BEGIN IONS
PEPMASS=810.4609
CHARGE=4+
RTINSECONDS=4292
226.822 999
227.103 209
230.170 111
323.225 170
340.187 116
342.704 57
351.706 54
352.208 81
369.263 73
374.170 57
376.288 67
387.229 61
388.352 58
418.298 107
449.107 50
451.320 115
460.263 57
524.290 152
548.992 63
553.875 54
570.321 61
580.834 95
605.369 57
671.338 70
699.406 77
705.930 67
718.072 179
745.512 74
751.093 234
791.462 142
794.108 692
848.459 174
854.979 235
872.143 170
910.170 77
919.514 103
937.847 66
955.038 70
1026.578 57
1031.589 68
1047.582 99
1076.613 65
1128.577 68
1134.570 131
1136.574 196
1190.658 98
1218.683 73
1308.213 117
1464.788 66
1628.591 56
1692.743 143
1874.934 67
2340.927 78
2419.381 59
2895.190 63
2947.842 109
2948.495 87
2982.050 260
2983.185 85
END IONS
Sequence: [TMTpro]-LQSSAQQIGISLPHSLEDM[Oxidation]K[TMTpro]K[TMTpro], probability 90%
Calculated mass: 3237.8213 Da
Precursor error: -2.1 ppm
Explained intensity: 13%
Cleavages seen: 7 of 20
Source protein: Peptidase (B9G79_10305, A0A1Z3N8Y4)
Protein positions: 80-100
Organism: Bdellovibrio bacteriovorus
Order taken from the database: Q2-A5, I8-I10, S11-L12, P13-K20
Fragment assignments: 451.320 y1 | 854.979 y9(2+) | 570.321 y9(3+) | 955.038 y11(2+) | 418.298 b1 | 791.462 b5 | 919.514 b6 | 1047.582 b7

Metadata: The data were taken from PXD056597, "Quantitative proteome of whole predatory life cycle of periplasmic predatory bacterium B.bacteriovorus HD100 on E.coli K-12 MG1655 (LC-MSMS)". Origin (species): Bdellovibrio bacteriovorus HD100. Experimental condition: strain: HD100 and K-12 MG1655; material: cell pellet; genotype: wild type; medium: Ca/HEPES buffer. Digestion enzyme: trypsin. Acquired on Orbitrap Fusion Lumos.